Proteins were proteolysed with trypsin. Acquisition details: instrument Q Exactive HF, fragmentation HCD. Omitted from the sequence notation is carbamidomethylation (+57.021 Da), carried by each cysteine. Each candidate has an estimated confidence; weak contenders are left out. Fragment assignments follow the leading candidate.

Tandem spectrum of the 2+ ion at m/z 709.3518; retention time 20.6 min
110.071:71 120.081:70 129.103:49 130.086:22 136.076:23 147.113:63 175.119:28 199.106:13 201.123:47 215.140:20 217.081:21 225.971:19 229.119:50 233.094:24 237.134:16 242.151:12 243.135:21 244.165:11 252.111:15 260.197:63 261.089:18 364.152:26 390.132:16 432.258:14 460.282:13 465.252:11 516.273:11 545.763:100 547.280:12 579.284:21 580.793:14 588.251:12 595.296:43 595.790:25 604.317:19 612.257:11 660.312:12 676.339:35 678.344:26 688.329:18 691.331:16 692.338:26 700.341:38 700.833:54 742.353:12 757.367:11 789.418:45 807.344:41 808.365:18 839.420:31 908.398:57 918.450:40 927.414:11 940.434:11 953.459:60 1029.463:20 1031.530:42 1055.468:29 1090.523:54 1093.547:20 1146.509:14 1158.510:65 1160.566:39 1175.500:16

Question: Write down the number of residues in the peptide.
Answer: 12 amino acid residues.

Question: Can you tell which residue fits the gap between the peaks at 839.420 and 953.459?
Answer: Difference 114.039, in line with asparagine (N) (residue mass 114.043).

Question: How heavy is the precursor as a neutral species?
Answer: Taking the proton mass 1.00728 off the m/z and then multiplying by 2 gives 1416.689 Da.

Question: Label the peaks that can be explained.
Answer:
m/z 147.113: y1
m/z 260.197: y2
m/z 460.282: y4
m/z 839.420: y7
m/z 953.459: y8
m/z 1090.523: y9
m/z 545.763: y9^2+
m/z 595.296: y10^2+
m/z 229.119: b2
m/z 465.252: b4
m/z 579.284: b5
m/z 742.353: b6
m/z 1029.463: b9
m/z 1158.510: b10
m/z 129.103: y1-H2O
m/z 130.086: y1-NH3
m/z 940.434: b8-H2O
m/z 201.123: a2
m/z 700.341: prec-H2O^2+
m/z 700.833: prec-NH3^2+
m/z 215.140: internal EI-CO
m/z 217.081: internal SE
m/z 237.134: internal VH
m/z 243.135: internal EI
m/z 252.111: internal HN
m/z 110.071: H immonium
m/z 136.076: Y immonium

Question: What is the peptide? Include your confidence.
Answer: N(+0.98)IVHNYSEAEIK
Chance of being right: 98%

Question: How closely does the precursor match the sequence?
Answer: Error in ppm: +0.4 (calculated m/z 709.3515).

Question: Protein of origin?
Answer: Epsin 3b (A0A8D2ZPC5), residues 12 to 23 (not unique: other genes encoding it, 4).

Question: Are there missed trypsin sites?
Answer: No, none.

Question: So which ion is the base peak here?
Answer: Ion: y9^2+. m/z: 545.763. Corresponds to the last 9 residues (HNYSEAEIK), charge 2+.